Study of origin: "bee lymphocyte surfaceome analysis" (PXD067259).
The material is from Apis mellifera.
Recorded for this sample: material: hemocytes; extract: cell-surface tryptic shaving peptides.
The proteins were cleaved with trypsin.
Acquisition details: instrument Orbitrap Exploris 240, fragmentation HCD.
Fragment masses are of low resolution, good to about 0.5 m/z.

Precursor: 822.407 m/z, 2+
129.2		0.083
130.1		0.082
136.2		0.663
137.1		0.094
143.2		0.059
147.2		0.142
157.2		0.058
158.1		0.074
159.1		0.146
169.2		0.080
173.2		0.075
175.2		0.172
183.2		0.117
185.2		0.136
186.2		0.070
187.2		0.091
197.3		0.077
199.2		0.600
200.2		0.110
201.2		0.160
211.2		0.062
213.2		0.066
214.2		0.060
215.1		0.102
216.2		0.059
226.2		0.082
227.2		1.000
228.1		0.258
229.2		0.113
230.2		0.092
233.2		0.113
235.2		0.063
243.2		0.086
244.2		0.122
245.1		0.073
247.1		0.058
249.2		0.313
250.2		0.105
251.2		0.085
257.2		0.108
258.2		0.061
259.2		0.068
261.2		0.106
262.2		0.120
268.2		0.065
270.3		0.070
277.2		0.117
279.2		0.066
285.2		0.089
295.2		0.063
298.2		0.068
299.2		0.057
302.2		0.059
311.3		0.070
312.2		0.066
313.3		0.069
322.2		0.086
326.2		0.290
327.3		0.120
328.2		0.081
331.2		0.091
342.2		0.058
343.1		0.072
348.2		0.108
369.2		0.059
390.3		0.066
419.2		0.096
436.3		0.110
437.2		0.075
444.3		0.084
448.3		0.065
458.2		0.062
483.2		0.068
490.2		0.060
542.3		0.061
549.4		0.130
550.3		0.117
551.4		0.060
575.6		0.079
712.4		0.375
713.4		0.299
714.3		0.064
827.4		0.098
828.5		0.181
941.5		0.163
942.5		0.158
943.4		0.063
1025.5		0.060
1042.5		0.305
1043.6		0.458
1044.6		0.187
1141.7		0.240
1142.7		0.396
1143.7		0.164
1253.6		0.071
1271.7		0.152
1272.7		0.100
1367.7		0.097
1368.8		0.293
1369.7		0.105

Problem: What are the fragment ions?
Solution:
| m/z | ion |
|---|---|
| 136.2 | Y immonium |
| 157.2 | y1-18 |
| 158.1 | y1-17 |
| 175.2 | y1 |
| 249.2 | a2 |
| 259.2 | b2-18 |
| 277.2 | b2 |
| 322.2 | y2 |
| 419.2 | y3-17 |
| 436.3 | y3 |
| 549.4 | y4 |
| 712.4 | y5 |
| 827.4 | y6 |
| 941.5 | y7 |
| 1025.5 | y8-17 |
| 1042.5 | y8 |
| 1141.7 | y9 |
| 1253.6 | y10-17 |
| 1367.7 | y11 |

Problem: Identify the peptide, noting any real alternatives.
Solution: LYPEVTNDYLNFR
Certainty: 0.99

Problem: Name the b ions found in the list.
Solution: b2.